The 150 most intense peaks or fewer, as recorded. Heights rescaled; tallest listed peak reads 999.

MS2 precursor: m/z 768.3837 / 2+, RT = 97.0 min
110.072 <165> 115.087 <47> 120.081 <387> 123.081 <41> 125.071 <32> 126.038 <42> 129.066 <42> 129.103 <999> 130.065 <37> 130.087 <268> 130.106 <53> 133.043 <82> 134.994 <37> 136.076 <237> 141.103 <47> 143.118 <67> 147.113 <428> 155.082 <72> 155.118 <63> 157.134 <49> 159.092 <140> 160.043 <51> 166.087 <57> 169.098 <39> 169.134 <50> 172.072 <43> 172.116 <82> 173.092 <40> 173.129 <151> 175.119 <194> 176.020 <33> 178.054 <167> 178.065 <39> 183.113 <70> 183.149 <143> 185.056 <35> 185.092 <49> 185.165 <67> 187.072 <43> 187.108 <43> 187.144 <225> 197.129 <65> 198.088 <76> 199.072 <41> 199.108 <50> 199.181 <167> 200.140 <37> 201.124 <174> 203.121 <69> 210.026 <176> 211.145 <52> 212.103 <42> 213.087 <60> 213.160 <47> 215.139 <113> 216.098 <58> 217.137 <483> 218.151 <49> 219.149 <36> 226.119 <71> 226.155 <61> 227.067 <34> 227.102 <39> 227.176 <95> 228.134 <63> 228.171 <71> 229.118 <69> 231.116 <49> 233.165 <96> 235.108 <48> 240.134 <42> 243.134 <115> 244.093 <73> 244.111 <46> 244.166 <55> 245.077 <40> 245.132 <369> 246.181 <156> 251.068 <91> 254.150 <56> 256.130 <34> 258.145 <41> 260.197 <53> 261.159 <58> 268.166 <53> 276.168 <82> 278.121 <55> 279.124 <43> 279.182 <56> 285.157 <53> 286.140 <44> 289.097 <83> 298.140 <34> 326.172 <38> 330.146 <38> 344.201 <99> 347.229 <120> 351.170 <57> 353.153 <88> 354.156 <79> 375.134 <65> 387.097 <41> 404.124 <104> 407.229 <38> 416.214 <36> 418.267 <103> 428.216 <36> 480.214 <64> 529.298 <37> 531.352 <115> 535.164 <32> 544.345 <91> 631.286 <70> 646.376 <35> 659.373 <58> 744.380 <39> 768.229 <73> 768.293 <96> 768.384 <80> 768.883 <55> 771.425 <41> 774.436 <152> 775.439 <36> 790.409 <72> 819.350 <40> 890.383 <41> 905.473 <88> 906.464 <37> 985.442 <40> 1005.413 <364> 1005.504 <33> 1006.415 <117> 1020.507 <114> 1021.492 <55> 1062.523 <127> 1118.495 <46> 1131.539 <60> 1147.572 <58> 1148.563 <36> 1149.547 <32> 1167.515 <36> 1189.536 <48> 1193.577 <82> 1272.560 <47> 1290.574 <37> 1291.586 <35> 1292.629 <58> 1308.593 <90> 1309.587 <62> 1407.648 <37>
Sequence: no confident match

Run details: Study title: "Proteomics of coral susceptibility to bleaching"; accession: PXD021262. Experimental condition: organism: Montipora capitata; material: coral tissue and skeletal matrix. The digest was prepared with trypsin. Acquisition details: instrument Q Exactive, fragmentation HCD.